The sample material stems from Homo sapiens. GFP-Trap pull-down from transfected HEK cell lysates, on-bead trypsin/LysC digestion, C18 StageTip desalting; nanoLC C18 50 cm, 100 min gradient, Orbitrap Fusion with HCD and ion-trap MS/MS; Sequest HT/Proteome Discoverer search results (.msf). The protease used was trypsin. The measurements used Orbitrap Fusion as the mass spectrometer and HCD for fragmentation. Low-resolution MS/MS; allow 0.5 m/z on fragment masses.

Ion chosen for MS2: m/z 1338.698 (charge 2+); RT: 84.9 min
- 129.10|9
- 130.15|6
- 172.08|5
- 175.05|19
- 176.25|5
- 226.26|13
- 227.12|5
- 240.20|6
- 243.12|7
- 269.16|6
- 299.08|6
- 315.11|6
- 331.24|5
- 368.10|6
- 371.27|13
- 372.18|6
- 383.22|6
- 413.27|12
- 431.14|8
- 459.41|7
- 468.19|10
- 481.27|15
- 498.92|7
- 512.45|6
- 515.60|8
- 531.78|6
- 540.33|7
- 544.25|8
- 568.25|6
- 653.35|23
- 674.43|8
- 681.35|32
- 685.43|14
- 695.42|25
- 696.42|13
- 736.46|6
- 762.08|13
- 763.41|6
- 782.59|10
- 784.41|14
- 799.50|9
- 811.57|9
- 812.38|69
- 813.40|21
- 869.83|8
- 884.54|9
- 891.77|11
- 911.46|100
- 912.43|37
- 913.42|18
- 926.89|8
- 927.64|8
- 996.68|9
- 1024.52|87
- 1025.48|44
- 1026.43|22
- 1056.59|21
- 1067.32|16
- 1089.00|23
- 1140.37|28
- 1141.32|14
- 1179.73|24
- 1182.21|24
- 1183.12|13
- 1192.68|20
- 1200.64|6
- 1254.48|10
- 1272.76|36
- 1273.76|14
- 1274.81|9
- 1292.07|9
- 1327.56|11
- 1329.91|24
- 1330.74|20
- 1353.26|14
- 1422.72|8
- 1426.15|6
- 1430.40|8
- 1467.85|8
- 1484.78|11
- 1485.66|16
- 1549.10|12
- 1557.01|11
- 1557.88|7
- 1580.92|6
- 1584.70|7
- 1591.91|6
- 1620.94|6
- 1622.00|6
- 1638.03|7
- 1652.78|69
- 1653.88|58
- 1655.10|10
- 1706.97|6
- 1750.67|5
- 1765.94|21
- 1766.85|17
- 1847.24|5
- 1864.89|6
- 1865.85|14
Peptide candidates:
* GLMELHMVLPAPDTDEKNGLNLLR: very strong
PTMs: none; Molecular formula: C116H194N32O36S2; Calculated monoisotopic mass: 2675.3775 Da; Intensity explained: 55%; Backbone bonds with an ion: 12 of 23; Species: Homo sapiens; Precursor neutral mass: 2675.381 Da; Order not fixed by the main ion series: G1-E4, P10-A11, P12-D13, T14-D15, E16-K17, G19-L23
Peak identities: 911.46 (b8); 1024.52 (b9); 812.38 (b7); 1652.78 (y15); 1653.88 (y15 iso1); 1025.48 (b9 iso1); 912.43 (b8 iso1); 1272.76 (y11); 681.35 (b6); 1329.91 (precursor-H2O^2); 653.35 (a6); 813.40 (b7 iso1); 1765.94 (y16); 1056.59 (y9); 1192.68 (b11); 175.05 (y1); 1766.85 (y16 iso1); 1067.32 (y19^2); 784.41 (a7); 685.43 (y6); 1273.76 (y11 iso1); 413.27 (b4-H2O); 1484.78 (y13); 996.68 (b18^2 or a9); 799.50 (y7); 431.14 (b4); 1467.85 (y13-NH3); 544.25 (b5); 383.22 (y3-H2O); 1864.89 (y17); 1622.00 (b15 iso1); 1620.94 (b15)